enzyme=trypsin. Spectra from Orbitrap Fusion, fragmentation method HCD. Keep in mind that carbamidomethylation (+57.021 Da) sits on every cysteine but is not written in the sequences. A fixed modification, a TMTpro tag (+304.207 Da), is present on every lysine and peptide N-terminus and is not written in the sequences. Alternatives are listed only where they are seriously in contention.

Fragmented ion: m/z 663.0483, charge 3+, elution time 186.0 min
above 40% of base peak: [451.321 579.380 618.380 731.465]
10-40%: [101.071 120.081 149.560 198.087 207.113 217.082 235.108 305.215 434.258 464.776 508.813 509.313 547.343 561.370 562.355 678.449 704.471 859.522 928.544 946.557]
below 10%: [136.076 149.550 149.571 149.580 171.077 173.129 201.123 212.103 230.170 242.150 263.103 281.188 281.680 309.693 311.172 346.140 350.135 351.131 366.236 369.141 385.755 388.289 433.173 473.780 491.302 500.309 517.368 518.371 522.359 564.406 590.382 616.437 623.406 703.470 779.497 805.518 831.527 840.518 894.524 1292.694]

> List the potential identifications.
  ELALQSFDTVQK (99%)

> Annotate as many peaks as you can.
imm(Q) at 101.071; imm(F) at 120.081; internal TV-CO at 173.129; internal TV at 201.123; internal SF-CO at 207.113; internal DT at 217.082; internal SF at 235.108; internal LQ at 242.150; internal FD at 263.103; y2-NH3++ at 281.680; intact tag at 305.215; internal SFD at 350.135; b1 at 434.258; y1 at 451.321; b2 at 547.343; y2-H2O at 561.370; y2-NH3 at 562.355; y2 at 579.380; a3 at 590.382; b3 at 618.380; y3 at 678.449; a4 at 703.470; b4 at 731.465; y4 at 779.497; a5 at 831.527; b5 at 859.522; y5 at 894.524; b6-H2O at 928.544; b6 at 946.557

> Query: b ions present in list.
b1, b2, b3, b4, b5 and b6.

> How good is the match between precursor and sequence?
Error in ppm: -2.6 (calculated m/z 663.0500).

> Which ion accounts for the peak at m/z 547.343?
Ion: b2. m/z: 547.343. Corresponds to the first 2 residues (EL), charge 1+.